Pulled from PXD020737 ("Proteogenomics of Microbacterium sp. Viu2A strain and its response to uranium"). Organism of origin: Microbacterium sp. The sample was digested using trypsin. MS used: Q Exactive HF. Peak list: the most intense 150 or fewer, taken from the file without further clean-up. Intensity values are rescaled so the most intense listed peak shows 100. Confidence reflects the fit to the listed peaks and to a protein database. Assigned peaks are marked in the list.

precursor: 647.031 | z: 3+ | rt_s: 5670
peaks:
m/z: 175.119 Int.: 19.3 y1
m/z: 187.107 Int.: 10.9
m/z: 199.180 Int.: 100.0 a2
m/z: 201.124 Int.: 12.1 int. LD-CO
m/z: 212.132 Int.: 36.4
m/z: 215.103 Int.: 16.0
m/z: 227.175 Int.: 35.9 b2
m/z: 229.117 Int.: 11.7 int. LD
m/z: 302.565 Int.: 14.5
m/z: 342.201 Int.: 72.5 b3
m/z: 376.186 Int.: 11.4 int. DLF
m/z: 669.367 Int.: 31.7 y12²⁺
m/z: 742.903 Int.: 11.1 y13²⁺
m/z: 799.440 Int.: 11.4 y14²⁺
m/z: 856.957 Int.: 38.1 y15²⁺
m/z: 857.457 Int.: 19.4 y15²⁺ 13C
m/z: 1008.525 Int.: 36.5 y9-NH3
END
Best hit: LLDLFAQLPSDQRAPVR
Match confidence: 0.90
PTMs: none; Calculated monoisotopic mass: 1938.0687 Da; Intensity explained: 84%; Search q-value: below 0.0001; Residues the ladder does not order: A6-V16